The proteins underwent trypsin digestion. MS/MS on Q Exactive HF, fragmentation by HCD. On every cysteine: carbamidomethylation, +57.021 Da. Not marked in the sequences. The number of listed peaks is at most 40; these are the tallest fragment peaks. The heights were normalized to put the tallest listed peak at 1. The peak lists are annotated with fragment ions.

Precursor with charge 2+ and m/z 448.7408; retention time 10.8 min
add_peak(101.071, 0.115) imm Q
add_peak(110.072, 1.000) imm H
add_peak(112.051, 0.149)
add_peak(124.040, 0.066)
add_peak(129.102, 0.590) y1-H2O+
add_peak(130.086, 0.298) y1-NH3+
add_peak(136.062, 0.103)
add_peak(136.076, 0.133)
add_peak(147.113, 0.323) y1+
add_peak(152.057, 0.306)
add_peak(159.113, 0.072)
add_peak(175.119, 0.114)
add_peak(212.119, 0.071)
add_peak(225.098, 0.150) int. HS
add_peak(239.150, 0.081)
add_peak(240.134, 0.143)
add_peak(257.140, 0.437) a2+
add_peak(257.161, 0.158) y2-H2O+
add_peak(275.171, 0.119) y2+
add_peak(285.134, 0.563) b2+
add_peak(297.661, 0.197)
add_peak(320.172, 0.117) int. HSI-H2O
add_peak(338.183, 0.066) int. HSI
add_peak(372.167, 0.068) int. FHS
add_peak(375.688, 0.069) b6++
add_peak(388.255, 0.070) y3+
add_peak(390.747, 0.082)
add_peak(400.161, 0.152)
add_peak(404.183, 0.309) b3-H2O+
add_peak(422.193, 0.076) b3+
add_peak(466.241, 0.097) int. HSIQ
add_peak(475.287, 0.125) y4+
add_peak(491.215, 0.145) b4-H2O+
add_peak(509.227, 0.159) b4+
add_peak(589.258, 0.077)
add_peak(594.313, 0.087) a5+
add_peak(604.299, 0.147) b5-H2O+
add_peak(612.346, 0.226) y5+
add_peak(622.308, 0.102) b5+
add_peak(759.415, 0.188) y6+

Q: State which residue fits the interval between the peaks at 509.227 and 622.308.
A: For a gap of 113.081, the match is leucine or isoleucine (L/I), with residue mass 113.084.

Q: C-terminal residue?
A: It is lysine (K).

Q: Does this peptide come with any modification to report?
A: The answer is no.

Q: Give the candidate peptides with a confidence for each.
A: HFHSIQK - secure, 99%

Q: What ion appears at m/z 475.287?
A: It is y4+ at m/z 475.287: the last 4 residues (SIQK), charge 1+.

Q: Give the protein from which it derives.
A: Coproporphyrinogen-III oxidase 1, chloroplastic (CPX1, Q9LR75, Arabidopsis thaliana), residues 229 to 235 (not unique: other genes encoding it, 1).

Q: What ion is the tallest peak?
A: The peak at m/z 110.072 is assigned to imm H, which represents the immonium ion of histidine.